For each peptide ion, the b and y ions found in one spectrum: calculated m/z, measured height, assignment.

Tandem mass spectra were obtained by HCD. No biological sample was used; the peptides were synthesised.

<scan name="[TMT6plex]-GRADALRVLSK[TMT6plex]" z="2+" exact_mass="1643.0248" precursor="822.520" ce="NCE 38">
<mz>287.192 376.276 443.293 463.308 485.293 508.345 514.330 576.392 591.369 629.357 634.885 675.460 700.394 1015.683 1130.709 1201.747 1268.764</mz>
<intensity>4.5 41.6 13.5 20.2 9.0 20.2 6.7 13.5 6.7 100.0 15.7 20.2 6.7 64.1 11.2 14.6 5.6</intensity>
<assignment>"b1" "y1" "b2" "y2" "b7++" "y7++" "b3" "y3" "b9++" "b4" "b10++" "y4" "b5" "y7" "y8" "y9" "b10"</assignment>
</scan>

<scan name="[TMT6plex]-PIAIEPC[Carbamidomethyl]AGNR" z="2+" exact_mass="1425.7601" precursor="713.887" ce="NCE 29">
<mz>175.119 289.162 327.223 346.183 417.220 440.307 511.344 624.428 674.304 753.471 803.346 916.431 987.468 1010.554 1081.591 1100.552 1252.656</mz>
<intensity>25.0 2.0 2.0 3.0 5.0 39.0 43.0 31.0 100.0 97.0 19.0 21.0 27.0 5.0 6.0 7.0 8.0</intensity>
<assignment>"y1" "y2" "b1" "y3" "y4" "b2" "b3" "b4" "y6" "b5" "y7" "y8" "y9" "b7" "b8" "y10" "b10"</assignment>
</scan>

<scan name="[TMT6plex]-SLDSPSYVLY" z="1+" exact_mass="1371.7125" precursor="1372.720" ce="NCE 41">
<mz>317.202 430.286 545.313 632.345 729.398 816.430 979.493</mz>
<intensity>36.0 15.0 100.0 23.0 6.0 15.0 4.0</intensity>
<assignment>"b1" "b2" "b3" "b4" "b5" "b6" "b7"</assignment>
</scan>

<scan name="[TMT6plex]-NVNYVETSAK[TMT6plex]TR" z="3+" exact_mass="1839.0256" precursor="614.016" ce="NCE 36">
<mz>175.119 276.167 344.213 396.250 443.282 446.774 511.296 557.324 642.361 699.383 720.388 748.917 782.940 791.494 819.456 833.464 892.541 948.499 1021.584 1120.652</mz>
<intensity>48.8 11.6 55.8 14.0 32.6 100.0 16.3 93.0 14.0 14.0 97.7 18.6 20.9 16.3 44.2 37.2 27.9 27.9 41.9 11.6</intensity>
<assignment>"y1" "y2" "b1" "y5++" "b2" "y6++" "y7++" "b3" "y9++" "y10++" "b4" "y11++" "b10++" "y5" "b5" "b11++" "y6" "b6" "y7" "y8"</assignment>
</scan>

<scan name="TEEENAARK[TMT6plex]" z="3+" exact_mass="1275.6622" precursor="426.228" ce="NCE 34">
<mz>231.098 266.692 302.211 337.729 376.276 394.751 459.272 523.793 588.315</mz>
<intensity>10.0 1.0 2.0 3.0 4.0 13.0 23.0 100.0 34.0</intensity>
<assignment>"b2" "y2++" "y3++" "y4++" "y1" "y5++" "y6++" "y7++" "y8++"</assignment>
</scan>

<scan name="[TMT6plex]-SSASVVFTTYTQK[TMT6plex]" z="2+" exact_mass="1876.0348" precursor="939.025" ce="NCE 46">
<mz>317.202 376.276 404.234 475.271 504.334 562.303 605.382 661.372 760.440 768.445 869.493 907.509 970.541 1008.556 1117.609</mz>
<intensity>23.0 19.0 33.0 42.0 8.0 100.0 10.0 47.0 29.0 4.0 2.0 6.0 2.0 1.0 2.0</intensity>
<assignment>"b1" "y1" "b2" "b3" "y2" "b4" "y3" "b5" "b6" "y4" "y5" "b7" "y6" "b8" "y7"</assignment>
</scan>